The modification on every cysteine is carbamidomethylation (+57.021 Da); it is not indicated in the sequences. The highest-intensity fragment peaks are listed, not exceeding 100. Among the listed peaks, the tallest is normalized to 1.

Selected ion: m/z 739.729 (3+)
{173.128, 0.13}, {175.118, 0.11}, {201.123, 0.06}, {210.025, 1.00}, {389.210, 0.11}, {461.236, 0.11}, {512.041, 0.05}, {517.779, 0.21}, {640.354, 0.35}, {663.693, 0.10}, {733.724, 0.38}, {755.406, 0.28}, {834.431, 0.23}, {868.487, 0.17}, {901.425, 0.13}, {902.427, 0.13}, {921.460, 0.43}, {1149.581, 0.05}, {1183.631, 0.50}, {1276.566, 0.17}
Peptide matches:
#1 LDRGEAILSLDLSGHSLHQR	45%
#2 LDRGEAILSIDLSGHSLHQR	45%
The I/L forms fit the peaks equally well.
Peak annotations (first sequence): b11 at 1183.63, y8 at 921.46, precursor-H2O³⁺ at 733.72, y5 at 640.35, b7 at 755.41, y7 at 834.43, y9²⁺ at 517.78, b8 at 868.49, y1 at 175.12, y6²⁺ at 389.21, y8²⁺ at 461.24, y18³⁺ at 663.69, a2 at 201.12, y10 at 1149.58

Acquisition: Source organism: Pseudomonas putida KT2440. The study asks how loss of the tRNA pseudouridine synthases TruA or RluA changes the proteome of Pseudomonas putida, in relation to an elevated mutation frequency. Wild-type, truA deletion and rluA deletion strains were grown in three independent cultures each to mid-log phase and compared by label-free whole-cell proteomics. Sample details: strain: PaW85 (KT2440 isogenic); material: whole cells; genotype: truA deletion; medium: M9 glucose + casamino acids; time: mid-log phase. The sample was digested using trypsin. The experiment used LTQ Orbitrap XL as its mass spectrometer.